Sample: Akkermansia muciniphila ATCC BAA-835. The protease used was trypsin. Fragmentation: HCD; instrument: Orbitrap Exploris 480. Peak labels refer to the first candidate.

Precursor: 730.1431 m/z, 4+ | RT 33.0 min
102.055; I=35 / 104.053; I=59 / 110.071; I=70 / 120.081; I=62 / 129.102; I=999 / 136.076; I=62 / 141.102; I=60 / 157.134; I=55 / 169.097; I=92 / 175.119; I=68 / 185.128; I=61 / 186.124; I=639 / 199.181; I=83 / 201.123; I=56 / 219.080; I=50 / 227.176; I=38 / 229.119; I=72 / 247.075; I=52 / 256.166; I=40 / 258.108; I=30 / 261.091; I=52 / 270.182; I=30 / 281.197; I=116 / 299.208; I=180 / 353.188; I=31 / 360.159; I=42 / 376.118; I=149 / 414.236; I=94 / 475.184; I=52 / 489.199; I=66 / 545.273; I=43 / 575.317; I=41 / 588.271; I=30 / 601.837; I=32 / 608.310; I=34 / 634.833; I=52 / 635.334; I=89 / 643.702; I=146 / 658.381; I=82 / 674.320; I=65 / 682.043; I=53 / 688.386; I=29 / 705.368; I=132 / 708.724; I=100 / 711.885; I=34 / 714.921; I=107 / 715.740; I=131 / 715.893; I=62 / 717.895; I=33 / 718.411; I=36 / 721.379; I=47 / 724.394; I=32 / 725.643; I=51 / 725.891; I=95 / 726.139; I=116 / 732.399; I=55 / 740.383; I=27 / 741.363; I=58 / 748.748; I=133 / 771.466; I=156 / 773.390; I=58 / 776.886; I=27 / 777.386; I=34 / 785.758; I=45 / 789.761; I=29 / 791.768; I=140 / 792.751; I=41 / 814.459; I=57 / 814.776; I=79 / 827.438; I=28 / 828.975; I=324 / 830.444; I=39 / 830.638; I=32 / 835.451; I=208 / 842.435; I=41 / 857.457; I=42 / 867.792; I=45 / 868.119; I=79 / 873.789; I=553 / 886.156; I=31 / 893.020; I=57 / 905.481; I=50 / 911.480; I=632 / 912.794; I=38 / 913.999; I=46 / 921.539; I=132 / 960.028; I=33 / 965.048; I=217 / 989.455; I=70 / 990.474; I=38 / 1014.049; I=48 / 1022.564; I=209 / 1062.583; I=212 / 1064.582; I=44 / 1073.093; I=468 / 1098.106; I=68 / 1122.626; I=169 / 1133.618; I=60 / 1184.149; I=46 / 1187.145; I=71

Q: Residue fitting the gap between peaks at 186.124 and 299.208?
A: Measured gap 113.084 versus residue mass 113.084: a match to leucine or isoleucine (L/I).

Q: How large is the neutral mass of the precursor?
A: 2916.543 Da, obtained as 4 × (m/z − 1.00728).

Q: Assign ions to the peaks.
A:
y1 +R	175.119
y5	608.310
y6 +P	705.368
y6++	353.188
y10++	601.837
y11++ +I	658.381
y12++ +L	714.921
y13++ +L	771.466
y14++ +D	828.975
y15++ +K	893.020
y16++ +G	921.539
y17++ +S	965.048
y17+++	643.702
y18++ +D	1022.564
y18+++	682.043
y19++ +T	1073.093
y19+++	715.740
y20++ +V	1122.626
y20+++	748.748
y21++ +E	1187.145
y21+++	791.768
y22+++ +M	835.451
y23+++ +D	873.789
y24+++ +I	911.480
b2 +GK	186.124
b3 +I	299.208
b4 +D	414.236
b5 +M	545.273
b6 +E	674.320
b7 +V	773.390
b9 +TD	989.455
y18-NH3++	1014.049
y19-NH3++	1064.582
b2-NH3	169.097
b3-H2O	281.197
b3-H2O++	141.102
b20-H2O++	1098.106
precursor-H2O++++	725.643
precursor-NH3++++	725.891
internal LL-CO	199.181
internal VT	201.123
internal DM-CO	219.080
internal LL	227.176
internal ID	229.119
internal DM	247.075
internal ME	261.091
internal IDM	360.159
internal DME	376.118
internal DMEV	475.184
internal IDME	489.199
E immonium	102.055
M immonium	104.053
Y immonium	136.076
precursor-NH3++++ M+1	726.139

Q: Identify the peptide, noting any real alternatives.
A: GKIDMEVTDSGKDLLIIREVPYGVNR
Conf.: firm